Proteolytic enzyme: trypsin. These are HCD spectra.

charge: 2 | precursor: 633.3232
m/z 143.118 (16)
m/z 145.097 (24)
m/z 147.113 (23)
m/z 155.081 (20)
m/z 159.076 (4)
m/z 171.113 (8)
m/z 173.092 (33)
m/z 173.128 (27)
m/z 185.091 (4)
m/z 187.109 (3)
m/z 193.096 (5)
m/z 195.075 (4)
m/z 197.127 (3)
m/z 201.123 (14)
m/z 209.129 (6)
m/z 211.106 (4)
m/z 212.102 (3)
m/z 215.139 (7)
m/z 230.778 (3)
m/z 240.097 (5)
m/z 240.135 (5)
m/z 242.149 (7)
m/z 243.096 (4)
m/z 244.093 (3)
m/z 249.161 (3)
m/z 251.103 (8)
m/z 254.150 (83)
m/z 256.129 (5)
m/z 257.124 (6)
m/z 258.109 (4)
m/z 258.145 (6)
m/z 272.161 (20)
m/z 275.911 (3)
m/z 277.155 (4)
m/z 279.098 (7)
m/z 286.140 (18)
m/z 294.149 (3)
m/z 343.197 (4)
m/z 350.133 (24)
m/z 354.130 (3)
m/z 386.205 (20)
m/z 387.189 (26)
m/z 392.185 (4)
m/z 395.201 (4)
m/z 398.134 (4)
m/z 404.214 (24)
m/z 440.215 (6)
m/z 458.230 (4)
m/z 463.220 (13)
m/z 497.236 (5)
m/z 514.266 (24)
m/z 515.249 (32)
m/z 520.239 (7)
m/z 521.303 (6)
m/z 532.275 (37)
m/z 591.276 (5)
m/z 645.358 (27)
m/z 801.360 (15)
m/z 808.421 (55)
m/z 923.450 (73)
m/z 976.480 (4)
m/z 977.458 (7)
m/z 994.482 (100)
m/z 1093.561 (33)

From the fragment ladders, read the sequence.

The 2+ precursor at m/z 633.3232 corresponds to a neutral mass of 1264.632 Da.

Reading from the C-terminal end, the y series starts at water plus a proton (19.018):
y1 147.113: +128.095 = K
y3 404.214: +257.101 = a gap that could be A + W, or C(+57.02) + P, or E + Q
y4 532.275: +128.061 = Q
y5 645.358: +113.083 = L/I
y6 808.421: +163.063 = Y
y7 923.450: +115.029 = D
y8 994.482: +71.032 = A
y9 1093.561: +99.079 = V
From the final y ion to the full peptide (MH+): 172.08 = a gap that could be A + T

From a start of one proton (1.007), the b ions read from the N-terminal end:
b2 173.092: +172.085 = a gap that could be A + T
b3 272.161: +99.069 = V
b4 343.197: +71.036 = A
b5 458.230: +115.033 = D

Reading, N- to C-terminus: <gap 172.085>VADYLQ<gap 257.101>K (unresolved stretches are given as masses). L = Leu or Ile.

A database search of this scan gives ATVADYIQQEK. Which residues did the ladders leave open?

172.085: AT, 172.085 by calculation
257.101: QE, 257.101 by calculation
Its calculated mass is 1264.630 Da, and the precursor gives 1264.632.

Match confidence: 99%
Peak assignments:
internal VA-CO: 143.118
a2: 145.097
y1: 147.113
b2-H2O: 155.081
internal VA: 171.113
b2: 173.092
internal TV-CO: 173.128
internal TV: 201.123
internal QE-H2O: 240.097
internal IQ: 242.149
internal YI-CO: 249.161
internal DY-CO: 251.103
b3-H2O: 254.150
internal QQ: 257.124
internal QE: 258.109
y2-H2O: 258.145
b3: 272.161
internal YI: 277.155
internal DY: 279.098
internal VAD: 286.140
b4: 343.197
internal ADY: 350.133
y3-H2O: 386.205
y3-NH3: 387.189
internal DYI: 392.185
y3: 404.214
b5-H2O: 440.215
b5: 458.230
internal ADYI: 463.220
y4-H2O: 514.266
y4-NH3: 515.249
internal DYIQ: 520.239
y4: 532.275
y5: 645.358
y6: 808.421
y7: 923.450
y8-H2O: 976.480
y8-NH3: 977.458
y8: 994.482
y9: 1093.561